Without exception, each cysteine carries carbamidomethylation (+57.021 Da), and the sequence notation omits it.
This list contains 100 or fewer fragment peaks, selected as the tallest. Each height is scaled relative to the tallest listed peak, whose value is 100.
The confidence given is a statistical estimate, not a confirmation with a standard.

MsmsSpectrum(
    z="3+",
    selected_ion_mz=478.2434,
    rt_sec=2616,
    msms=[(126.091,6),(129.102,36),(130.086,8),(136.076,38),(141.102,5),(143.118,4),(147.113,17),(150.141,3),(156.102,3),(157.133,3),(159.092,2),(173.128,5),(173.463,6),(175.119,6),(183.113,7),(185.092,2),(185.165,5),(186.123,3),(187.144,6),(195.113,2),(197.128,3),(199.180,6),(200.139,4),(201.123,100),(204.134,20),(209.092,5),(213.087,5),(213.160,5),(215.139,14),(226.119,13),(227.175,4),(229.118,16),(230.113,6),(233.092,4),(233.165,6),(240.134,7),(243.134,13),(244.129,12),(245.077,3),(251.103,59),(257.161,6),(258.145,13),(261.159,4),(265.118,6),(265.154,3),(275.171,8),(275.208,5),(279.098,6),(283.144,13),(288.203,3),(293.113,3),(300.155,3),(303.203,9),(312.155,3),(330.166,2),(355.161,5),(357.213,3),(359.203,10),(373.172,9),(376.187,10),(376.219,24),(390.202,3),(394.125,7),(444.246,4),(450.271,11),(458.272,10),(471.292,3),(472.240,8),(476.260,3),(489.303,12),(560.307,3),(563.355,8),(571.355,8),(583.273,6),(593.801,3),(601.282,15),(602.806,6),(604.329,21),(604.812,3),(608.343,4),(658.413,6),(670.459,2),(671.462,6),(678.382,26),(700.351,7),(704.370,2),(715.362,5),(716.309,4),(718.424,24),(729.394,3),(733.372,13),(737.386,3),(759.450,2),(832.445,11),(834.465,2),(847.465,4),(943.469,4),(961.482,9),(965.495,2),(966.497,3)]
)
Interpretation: DLDKEVEDLTQK 99%
Theoretical neutral mass: 1431.7093 Da
Bond coverage: 9 of 11
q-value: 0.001
Measured neutral mass: 1431.708 Da
Order taken from the database: D1-L2, D3-K4
Marked peaks: 129.10 is y1-H2O; 130.09 is y1-NH3; 147.11 is y1; 201.12 is a2; 229.12 is b2; 257.16 is y2-H2O; 258.15 is y2-NH3; 275.17 is y2; 312.16 is internal DLT-H2O; 330.17 is internal DLT; 355.16 is internal DKE-H2O; 357.21 is internal LDK; 373.17 is internal DKE; 376.22 is y3; 444.25 is a4; 471.29 is y4-H2O; 472.24 is b4; 489.30 is y4; 583.27 is b5-H2O; 593.80 is y10-H2O++; 601.28 is b5; 602.81 is y10++; 604.33 is y5; 700.35 is b6; 715.36 is y6-H2O; 733.37 is y6; 832.45 is y7; 943.47 is y8-H2O; 961.48 is y8

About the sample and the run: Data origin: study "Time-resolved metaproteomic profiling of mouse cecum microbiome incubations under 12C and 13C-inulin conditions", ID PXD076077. Mouse cecal microbial communities were incubated anaerobically in diluted medium with inulin, either unlabeled or uniformly 13C-labeled, to trace substrate assimilation into proteins by proteomic stable isotope probing. Samples were taken over a 24-hour time course (0–24 h) with biological replicates and analysed by label-free metaproteomics. Peptides were produced with trypsin as the protease. MS instrument: Orbitrap Fusion | fragmentation: HCD.